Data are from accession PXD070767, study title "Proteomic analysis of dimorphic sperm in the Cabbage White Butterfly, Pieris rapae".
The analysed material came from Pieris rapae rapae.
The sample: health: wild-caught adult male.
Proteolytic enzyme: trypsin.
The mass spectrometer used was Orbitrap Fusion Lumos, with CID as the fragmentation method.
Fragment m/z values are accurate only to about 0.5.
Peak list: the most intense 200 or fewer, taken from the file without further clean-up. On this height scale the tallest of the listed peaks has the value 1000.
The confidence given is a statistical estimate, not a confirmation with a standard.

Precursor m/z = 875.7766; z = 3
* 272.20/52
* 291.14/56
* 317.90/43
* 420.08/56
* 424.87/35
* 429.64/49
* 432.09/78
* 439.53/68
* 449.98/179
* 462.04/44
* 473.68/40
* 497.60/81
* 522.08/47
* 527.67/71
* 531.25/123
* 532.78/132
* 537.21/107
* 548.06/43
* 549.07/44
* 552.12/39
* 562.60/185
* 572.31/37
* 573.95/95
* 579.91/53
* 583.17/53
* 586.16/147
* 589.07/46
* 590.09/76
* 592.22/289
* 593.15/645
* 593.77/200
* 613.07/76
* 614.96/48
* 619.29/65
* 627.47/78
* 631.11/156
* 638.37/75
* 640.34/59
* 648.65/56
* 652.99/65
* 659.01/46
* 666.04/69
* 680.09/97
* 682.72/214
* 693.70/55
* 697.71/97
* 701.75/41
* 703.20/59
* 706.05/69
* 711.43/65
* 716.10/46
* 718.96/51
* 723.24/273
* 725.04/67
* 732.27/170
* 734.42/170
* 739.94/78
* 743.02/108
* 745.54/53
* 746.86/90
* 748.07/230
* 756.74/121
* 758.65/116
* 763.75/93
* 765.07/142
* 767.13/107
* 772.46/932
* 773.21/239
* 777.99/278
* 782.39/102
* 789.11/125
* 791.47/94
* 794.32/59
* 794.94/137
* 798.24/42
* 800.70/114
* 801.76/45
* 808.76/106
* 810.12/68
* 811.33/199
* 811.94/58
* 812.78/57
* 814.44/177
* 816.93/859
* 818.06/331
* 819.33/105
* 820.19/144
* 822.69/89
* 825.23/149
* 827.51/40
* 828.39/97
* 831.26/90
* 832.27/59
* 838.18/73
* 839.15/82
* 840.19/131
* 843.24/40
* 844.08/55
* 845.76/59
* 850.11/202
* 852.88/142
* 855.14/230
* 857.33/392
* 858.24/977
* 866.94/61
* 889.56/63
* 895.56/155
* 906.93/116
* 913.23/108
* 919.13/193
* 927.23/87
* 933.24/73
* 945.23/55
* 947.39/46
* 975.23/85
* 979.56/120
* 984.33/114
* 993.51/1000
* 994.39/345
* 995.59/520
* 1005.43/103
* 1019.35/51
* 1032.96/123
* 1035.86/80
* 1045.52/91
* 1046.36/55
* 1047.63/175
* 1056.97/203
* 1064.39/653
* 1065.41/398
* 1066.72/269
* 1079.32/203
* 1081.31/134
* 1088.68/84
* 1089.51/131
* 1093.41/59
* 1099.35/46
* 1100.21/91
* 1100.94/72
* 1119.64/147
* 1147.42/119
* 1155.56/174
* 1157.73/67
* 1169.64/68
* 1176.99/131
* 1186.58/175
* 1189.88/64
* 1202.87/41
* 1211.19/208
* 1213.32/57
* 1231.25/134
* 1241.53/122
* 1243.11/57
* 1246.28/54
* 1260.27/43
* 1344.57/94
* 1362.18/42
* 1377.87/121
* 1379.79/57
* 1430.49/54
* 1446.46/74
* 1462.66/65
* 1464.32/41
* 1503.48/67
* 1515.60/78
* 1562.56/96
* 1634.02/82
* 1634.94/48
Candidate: AIFGEVDWNDVDTVAPVFISFVGK
Confidence: strong, 90%
PTMs: none; Mass error: -3.2 ppm; Order not shown by the fragments: A1-V6, W8-D10, D12-T13, P16-I19, F21-K24
Peak identities: y5 (537.21), b7 (732.27), y14^2 (739.94), b14-H2O^2 (772.46), b15^2 (816.93), y9 (993.51), y9 iso1 (994.39), y18^2 (1005.43), y10-NH3 (1047.63), y10 (1064.39), y10 iso1 (1065.41), b20^2 (1088.68), b10 (1147.42), b23-H2O^2 (1231.25), y13 (1379.79), b13 (1462.66)